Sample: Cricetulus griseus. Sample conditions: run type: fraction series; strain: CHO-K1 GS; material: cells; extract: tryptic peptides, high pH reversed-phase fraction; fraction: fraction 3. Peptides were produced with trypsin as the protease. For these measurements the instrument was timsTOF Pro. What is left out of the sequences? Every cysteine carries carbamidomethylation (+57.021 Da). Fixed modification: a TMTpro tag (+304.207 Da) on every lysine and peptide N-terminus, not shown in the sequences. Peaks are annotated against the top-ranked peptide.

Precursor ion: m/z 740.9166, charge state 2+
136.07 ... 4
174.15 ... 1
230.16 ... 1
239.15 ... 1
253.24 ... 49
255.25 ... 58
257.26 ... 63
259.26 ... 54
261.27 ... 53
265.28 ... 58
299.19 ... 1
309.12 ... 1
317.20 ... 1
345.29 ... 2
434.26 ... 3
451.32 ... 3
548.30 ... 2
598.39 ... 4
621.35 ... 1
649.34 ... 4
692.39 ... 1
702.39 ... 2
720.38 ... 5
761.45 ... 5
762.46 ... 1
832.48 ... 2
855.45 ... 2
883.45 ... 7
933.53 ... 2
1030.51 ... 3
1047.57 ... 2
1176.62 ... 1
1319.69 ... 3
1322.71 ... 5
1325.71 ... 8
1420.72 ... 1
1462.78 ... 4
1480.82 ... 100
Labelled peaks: y1 = 451.32, y2 = 598.39, y3 = 761.45, y4 = 832.48, y5 = 933.53, y6 = 1047.57, b1 = 434.26, b2 = 548.30, b3 = 649.34, b4 = 720.38, b5 = 883.45, b6 = 1030.51, a3 = 621.35, a4 = 692.39, a5 = 855.45, precursor = 1480.82, Imm-Y = 136.07
Best candidate: ENTAYFK
Estimated confidence: probable
Next best: none
Modified residues: only the fixed ones
Formula: C56[13C]14H107N11[15N]4O19
Calculated monoisotopic mass: 1479.8219 Da
Precursor error: -2.2 ppm
Explained intensity: 29%
Cleavages seen: 6 of 6
Measured neutral mass: 1479.819 Da
Residues whose order the peaks leave open: none